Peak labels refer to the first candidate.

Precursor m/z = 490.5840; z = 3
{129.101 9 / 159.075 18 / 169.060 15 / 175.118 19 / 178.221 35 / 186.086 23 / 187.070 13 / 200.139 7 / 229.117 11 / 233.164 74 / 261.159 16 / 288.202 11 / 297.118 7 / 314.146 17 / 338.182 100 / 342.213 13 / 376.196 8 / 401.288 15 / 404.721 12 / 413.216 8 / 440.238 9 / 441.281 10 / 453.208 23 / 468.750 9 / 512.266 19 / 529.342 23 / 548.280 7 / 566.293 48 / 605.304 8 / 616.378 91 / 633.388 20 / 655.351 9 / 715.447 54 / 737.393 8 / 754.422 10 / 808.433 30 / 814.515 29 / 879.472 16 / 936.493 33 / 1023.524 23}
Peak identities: 159.075: internal AS, 175.118: y1, 187.070: internal DA, 229.117: internal LD, 233.164: a2, 261.159: b2, 338.182: y2, 404.721: y5^2, 440.238: y6^2, 453.208: y3, 468.750: y7^2, 512.266: y8^2, 548.280: y4-18, 566.293: y4, 605.304: y10^2, 808.433: y5, 879.472: y6, 936.493: y7, 1023.524: y8
First choice: FLDASGAK[GG]LDYR
Probability: 99%
PTMs: a diglycine remnant of ubiquitin on K8; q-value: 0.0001; Protein match: eIF5-mimic protein 2 (BZW1, Q7L1Q6); Residues: 53-64

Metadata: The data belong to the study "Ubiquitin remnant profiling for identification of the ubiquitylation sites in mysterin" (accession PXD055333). The sample was obtained from Homo sapiens. Sample conditions: strain: HEK293T; material: cells; extract: K-ε-GG ubiquitin remnant peptide enrichment. Protease for the digest: trypsin. The mass spectrometer used was Orbitrap Fusion Lumos, with HCD as the fragmentation method.